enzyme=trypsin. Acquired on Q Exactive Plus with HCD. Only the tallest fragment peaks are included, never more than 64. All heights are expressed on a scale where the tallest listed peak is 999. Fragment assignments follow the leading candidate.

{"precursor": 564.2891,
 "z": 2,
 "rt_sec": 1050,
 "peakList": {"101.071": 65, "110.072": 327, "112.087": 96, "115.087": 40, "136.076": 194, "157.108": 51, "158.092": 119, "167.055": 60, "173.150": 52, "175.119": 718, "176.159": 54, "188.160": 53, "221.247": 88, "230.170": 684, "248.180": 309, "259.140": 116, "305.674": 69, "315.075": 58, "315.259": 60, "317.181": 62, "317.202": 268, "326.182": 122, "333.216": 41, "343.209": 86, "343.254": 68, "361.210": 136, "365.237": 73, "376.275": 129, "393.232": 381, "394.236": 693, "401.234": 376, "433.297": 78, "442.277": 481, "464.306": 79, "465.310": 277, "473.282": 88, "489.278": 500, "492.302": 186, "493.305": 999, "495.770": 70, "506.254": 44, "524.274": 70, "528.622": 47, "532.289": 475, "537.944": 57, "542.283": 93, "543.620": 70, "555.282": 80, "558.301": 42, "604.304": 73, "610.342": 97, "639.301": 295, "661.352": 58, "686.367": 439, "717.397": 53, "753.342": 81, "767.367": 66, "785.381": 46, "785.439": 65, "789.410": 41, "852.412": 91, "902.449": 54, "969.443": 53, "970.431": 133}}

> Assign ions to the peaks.
175.12: y1 +R
489.28: y5
604.30: y6 +N(deam)
767.37: y7 +Y
361.21: b1 +(tmt)-M
524.27: b2 +Y
639.30: b3 +N(deam)
753.34: b5 +GG
852.41: b6 +V
157.11: y1-H2O
158.09: y1-NH3
259.14: y2-NH3
333.22: a1
555.28: precursor-H2O 2+
112.09: immonium R-NH3
136.08: immonium Y
230.17: whole tag

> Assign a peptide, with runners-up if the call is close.
(tmt)-MYN(deam)GGVTR
Probability correct: 0.99
Close rivals: none close

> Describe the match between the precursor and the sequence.
From the calculated m/z, 564.2895, an error of -0.7 ppm follows.

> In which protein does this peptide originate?
Uncharacterized protein (DQK91_00635, A0A6P1ZPJ1), residues 421 to 428; it is shared, with other genes numbering 1.

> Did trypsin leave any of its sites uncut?
None.